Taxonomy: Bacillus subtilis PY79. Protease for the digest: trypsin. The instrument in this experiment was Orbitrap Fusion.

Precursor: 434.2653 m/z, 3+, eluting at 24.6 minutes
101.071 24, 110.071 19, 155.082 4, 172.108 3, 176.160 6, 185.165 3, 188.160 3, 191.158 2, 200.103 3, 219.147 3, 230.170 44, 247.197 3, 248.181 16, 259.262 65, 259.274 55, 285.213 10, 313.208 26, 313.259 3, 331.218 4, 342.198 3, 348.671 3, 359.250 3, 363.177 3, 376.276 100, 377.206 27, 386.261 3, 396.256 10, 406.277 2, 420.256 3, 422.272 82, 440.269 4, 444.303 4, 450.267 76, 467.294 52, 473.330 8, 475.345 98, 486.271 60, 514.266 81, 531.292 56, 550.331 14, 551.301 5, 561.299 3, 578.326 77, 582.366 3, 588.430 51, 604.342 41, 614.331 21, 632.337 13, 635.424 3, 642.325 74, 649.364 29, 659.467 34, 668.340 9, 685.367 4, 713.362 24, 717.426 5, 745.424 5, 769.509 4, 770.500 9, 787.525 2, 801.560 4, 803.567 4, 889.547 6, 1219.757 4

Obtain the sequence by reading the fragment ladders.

A precursor at m/z 434.2653 with charge 3+ means a neutral mass of 1299.774 Da.

y series (read from the C-terminus; start 19.018, water plus a proton):
y1 376.276: +357.258 = K(+229.16)
y2 475.345: +99.069 = V
y3 588.430: +113.085 = L/I
y4 659.467: +71.037 = A
y5 787.525: +128.058 = Q
From the last y ion to the intact peptide (MH+): 513.26 = a gap that fits H + M(+15.99), after taking off the terminal +229.16 (order open)

Beginning at a proton (1.007), read the b ions from the N-terminus:
b1 377.206: +376.199 = M(+15.99) with the terminal +229.16
b2 514.266: +137.060 = H
b3 642.325: +128.059 = Q
b4 713.362: +71.037 = A
Taking water and the last b ion from MH+ leaves 569.41 = a stretch of undetermined residues

(tmt)-M(ox)HQALVK(tmt) matches; calculated mass 1299.774 Da. The masses do not tell L from I, so that choice is not read from the ladders.

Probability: 0.99
Explained peaks: 376.28 y1, 475.35 y2, 588.43 y3, 659.47 y4, 787.53 y5, 377.21 b1, 514.27 b2, 642.33 b3, 713.36 b4, 359.25 y1-NH3, 770.50 y5-NH3, 450.27 b2-CH4SO, 578.33 b3-CH4SO, 649.36 b4-CH4SO, 348.67 b4-NH3^2, 486.27 a2, 614.33 a3, 685.37 a4, 172.11 int(QA-CO), 200.10 int(QA), 101.07 Imm-Q, 110.07 Imm-H, 230.17 whole tag